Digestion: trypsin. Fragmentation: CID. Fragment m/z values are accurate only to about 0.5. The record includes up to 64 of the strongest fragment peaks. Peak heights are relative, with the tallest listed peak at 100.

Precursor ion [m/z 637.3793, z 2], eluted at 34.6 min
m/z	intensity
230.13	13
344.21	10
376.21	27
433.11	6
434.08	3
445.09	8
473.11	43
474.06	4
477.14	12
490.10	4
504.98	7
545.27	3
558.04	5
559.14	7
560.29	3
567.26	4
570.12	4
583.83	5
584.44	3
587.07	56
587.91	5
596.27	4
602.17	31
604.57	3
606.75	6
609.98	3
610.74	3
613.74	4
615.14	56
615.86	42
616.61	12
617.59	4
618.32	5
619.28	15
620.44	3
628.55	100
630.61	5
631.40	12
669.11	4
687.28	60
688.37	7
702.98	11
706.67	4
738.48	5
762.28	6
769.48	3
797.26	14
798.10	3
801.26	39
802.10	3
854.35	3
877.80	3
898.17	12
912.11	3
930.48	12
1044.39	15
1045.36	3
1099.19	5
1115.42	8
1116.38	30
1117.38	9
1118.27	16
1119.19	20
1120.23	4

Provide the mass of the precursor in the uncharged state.
Taking the proton mass 1.00728 off the m/z and then multiplying by 2 gives 1272.744 Da.

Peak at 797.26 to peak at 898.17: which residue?
Spacing 100.91 -> threonine (T), residue mass 101.05.

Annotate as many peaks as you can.
* 344.21 = b1 or y4++
* 376.21 = y1
* 445.09 = a2
* 473.11 = b2
* 474.06 = b2 iso1
* 477.14 = y2
* 559.14 = a3
* 570.12 = b3-NH3
* 587.07 = b3
* 587.91 = b3 iso1
* 628.55 = parent-H2O++
* 687.28 = y4
* 688.37 = y4 iso1
* 797.26 = b5
* 798.10 = b5 iso1
* 801.26 = y5
* 802.10 = y5 iso1
* 898.17 = b6
* 930.48 = y6

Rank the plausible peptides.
{"[TMT6plex]-NENPLTK[TMT6plex]": "90%"}

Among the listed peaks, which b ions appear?
b2, b3, b5 and b6.

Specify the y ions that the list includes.
y1, y2, y4, y5 and y6.

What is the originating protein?
Histone-lysine N-methyltransferase, H3 lysine-36 specific (Nsd1, O88491), residues 659 to 665.

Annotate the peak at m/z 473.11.
Ion b2 is the peak at m/z 473.11: the first 2 residues (NE), charge 1+.